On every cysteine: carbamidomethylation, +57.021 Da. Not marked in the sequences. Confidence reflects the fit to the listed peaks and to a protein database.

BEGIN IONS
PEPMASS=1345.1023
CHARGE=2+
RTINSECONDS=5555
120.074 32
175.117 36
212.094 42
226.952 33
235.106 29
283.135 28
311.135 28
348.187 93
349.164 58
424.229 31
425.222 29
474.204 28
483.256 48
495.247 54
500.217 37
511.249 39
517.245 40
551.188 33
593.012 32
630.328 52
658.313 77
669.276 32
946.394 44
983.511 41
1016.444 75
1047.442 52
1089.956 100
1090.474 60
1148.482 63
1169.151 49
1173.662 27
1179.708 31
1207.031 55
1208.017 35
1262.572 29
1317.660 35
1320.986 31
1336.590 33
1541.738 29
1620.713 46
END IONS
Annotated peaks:
175.117: y1
669.276: y5
946.394: y7
1047.442: y8
1148.482: y9
1620.713: y13
1016.444: y18^2+
1207.031: y21^2+
348.187: b3
511.249: b4
658.313: b5
1541.738: b14
483.256: a4
630.328: a5
1336.590: prec-NH3^2+
Peptide: YLAYFPAGGEEMVLTTNYDSYER
Estimated confidence: 90%
Next best: none close
Mods: none; Calculated mass: 2688.2054 Da; Precursor error: -5.7 ppm; Intensity explained: 44%; Backbone bonds with an ion: 10 of 22; Protein: Uncharacterized protein (HFX_1826, I3R5L4); Protein positions: 224-246; Protein's organism: Haloferax mediterranei; Observed mass: 2688.190 Da

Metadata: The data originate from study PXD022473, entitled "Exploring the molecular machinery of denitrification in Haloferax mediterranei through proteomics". The sample was obtained from Haloferax mediterranei ATCC 33500. Conditions of this sample: strain: R-4 (ATCC 33500); material: membrane fraction (detergent micelles); genotype: wild type; treatment: anaerobic with 50 mM nitrate (denitrifying); time: 6 days anaerobic incubation; medium: 20% salt water with 0.5% yeast extract; extract: Triton X-100 solubilised membrane proteins; method: reversed-phase peptide LC, positive ESI QTOF, Auto MS/MS. The digesting enzyme was trypsin. Frag. method: CID.